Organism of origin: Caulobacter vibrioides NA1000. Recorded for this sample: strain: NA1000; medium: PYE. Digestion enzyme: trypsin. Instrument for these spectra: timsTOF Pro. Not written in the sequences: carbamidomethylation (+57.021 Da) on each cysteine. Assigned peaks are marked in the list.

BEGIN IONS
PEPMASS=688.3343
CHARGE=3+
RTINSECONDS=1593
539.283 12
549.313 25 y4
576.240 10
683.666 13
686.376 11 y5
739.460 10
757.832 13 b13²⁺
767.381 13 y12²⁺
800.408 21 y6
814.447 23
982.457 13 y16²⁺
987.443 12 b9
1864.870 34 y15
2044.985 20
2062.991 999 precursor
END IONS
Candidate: VVDSERDGEYINHVFQR (confidence 0.90)
Mods: none | Monoisotopic mass: 2061.9868 Da | Cleavages seen: 7 of 16 | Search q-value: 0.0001 | Observed mass: 2061.981 Da